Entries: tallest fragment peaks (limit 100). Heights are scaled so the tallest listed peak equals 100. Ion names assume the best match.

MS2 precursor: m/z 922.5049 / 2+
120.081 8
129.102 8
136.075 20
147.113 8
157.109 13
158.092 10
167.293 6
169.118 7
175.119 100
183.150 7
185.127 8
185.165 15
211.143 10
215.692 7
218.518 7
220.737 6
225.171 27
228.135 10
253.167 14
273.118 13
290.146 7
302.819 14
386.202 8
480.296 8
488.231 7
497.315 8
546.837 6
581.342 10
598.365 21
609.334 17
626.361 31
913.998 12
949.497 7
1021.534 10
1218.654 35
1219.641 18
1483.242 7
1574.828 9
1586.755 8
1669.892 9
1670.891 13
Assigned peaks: {"175.119": "y1 +R", "290.146": "y2 +D", "949.497": "y9", "1218.654": "y12 +PTA", "1574.828": "y15 +INE", "497.315": "b4", "626.361": "b5 +E", "1669.892": "b16", "157.109": "y1-H2O", "158.092": "y1-NH3", "273.118": "y2-NH3", "386.202": "y3-NH3", "1670.891": "y16-NH3", "253.167": "b2-NH3", "480.296": "b4-NH3", "609.334": "b5-NH3", "598.365": "a5", "913.998": "prec-NH3^2", "185.127": "internal AL", "228.135": "internal IN", "136.075": "imm Y"}
Call: RIINEPTAAALAYGLDR - 90%
Mods: none; Calculated monoisotopic mass: 1842.9952 Da; Precursor error: +0.0 ppm; Backbone bonds with an ion: 6 of 16; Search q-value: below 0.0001; Order taken from the database: R1-I2, I3-N4, P6-A8, A9-L15

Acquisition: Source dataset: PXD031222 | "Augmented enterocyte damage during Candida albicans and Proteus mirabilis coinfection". Species in the dataset: Candida albicans and Proteus mirabilis HI4320. Protease used: trypsin. These spectra were measured on Q Exactive HF.